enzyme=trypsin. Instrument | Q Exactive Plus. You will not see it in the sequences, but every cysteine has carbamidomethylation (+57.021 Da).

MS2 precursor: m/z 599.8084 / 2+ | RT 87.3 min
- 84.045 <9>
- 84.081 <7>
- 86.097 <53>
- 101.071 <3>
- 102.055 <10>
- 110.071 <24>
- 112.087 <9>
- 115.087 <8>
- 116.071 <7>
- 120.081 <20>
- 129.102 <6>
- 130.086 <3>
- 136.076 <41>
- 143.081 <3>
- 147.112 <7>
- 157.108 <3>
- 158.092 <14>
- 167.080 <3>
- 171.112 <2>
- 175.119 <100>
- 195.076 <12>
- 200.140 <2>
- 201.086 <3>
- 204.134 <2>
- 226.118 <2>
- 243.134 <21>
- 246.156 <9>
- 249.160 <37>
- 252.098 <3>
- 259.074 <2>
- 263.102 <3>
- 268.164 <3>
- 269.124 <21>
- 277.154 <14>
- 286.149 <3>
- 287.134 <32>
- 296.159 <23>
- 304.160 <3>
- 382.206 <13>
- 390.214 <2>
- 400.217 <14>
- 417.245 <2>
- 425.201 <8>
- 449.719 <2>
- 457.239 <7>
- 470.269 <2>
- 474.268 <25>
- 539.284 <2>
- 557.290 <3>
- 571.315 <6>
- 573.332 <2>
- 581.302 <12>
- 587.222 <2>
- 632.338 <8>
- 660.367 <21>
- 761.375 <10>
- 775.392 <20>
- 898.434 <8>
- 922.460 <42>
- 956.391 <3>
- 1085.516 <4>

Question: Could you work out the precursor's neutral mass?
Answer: From (m/z − 1.00728) × 2 we get 1197.602 Da.

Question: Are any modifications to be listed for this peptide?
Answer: None.

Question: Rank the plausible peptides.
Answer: {"LYFDSVPTTR": "99%"}

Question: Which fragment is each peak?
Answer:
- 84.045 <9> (none)
- 84.081 <7> (none)
- 86.097 <53> (imm L/I)
- 101.071 <3> (none)
- 102.055 <10> (none)
- 110.071 <24> (none)
- 112.087 <9> (imm R-NH3)
- 115.087 <8> (none)
- 116.071 <7> (none)
- 120.081 <20> (imm F)
- 129.102 <6> (none)
- 130.086 <3> (none)
- 136.076 <41> (imm Y)
- 143.081 <3> (none)
- 147.112 <7> (none)
- 157.108 <3> (y1-H2O)
- 158.092 <14> (y1-NH3)
- 167.080 <3> (none)
- 171.112 <2> (none)
- 175.119 <100> (y1)
- 195.076 <12> (none)
- 200.140 <2> (none)
- 201.086 <3> (none)
- 204.134 <2> (none)
- 226.118 <2> (none)
- 243.134 <21> (none)
- 246.156 <9> (none)
- 249.160 <37> (a2)
- 252.098 <3> (none)
- 259.074 <2> (none)
- 263.102 <3> (internal FD)
- 268.164 <3> (none)
- 269.124 <21> (none)
- 277.154 <14> (b2)
- 286.149 <3> (none)
- 287.134 <32> (none)
- 296.159 <23> (none)
- 304.160 <3> (none)
- 382.206 <13> (none)
- 390.214 <2> (none)
- 400.217 <14> (none)
- 417.245 <2> (none)
- 425.201 <8> (none)
- 449.719 <2> (none)
- 457.239 <7> (y4-NH3)
- 470.269 <2> (none)
- 474.268 <25> (y4)
- 539.284 <2> (none)
- 557.290 <3> (none)
- 571.315 <6> (none)
- 573.332 <2> (y5)
- 581.302 <12> (none)
- 587.222 <2> (none)
- 632.338 <8> (none)
- 660.367 <21> (y6)
- 761.375 <10> (none)
- 775.392 <20> (y7)
- 898.434 <8> (none)
- 922.460 <42> (y8)
- 956.391 <3> (none)
- 1085.516 <4> (y9)

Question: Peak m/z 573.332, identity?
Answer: m/z 573.332 corresponds to y5, i.e. the last 5 residues (VPTTR), charge 1+.

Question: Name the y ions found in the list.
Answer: y1, y4, y5, y6, y7, y8 and y9.

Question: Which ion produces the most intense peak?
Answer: m/z 175.119 = y1; the last residue (R), charge 1+.